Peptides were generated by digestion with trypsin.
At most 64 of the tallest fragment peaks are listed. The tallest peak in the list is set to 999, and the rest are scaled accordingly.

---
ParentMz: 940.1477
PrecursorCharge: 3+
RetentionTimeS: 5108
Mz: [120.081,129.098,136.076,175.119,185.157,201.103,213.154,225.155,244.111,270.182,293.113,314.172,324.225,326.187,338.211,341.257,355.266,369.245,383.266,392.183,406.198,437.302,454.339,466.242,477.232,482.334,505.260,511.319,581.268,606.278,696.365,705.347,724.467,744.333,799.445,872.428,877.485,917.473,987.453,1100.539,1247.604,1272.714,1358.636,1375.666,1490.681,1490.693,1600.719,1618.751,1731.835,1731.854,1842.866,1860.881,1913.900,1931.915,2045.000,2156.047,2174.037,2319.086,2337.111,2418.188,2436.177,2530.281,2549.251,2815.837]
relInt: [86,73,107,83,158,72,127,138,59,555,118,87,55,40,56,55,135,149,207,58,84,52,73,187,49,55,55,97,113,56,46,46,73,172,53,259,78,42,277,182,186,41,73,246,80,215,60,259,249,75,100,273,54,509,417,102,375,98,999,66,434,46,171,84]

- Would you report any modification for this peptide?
  None to report.

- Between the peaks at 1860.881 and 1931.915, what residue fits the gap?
  Spacing 71.034 -> alanine (A), residue mass 71.037.

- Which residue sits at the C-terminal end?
  Arginine, symbol R.

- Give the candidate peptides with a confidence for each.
  LGVLVYELAELQDQFIDKYDQYR [secure, 99%]

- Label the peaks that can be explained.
  120.08 = F immonium; 136.08 = Y immonium; 175.12 = y1; 270.18 = b3; 293.11 = int. YE; 314.17 = int. ELA; 383.27 = b4; 392.18 = int. VYE; 406.20 = int. YEL; 454.34 = a5; 466.24 = y3; 477.23 = int. YELA; 482.33 = b5; 581.27 = y4; 744.33 = y5; 872.43 = y6; 987.45 = y7; 1100.54 = y8; 1247.60 = y9; 1358.64 = y10-NH3; 1375.67 = y10; 1490.69 = y11; 1618.75 = y12; 1731.84 = y13; 1842.87 = y14-H2O; 1860.88 = y14; 1913.90 = y15-H2O; 1931.92 = y15; 2045.00 = y16; 2156.05 = y17-H2O; 2174.04 = y17; 2319.09 = y18-H2O; 2337.11 = y18; 2436.18 = y19; 2549.25 = y20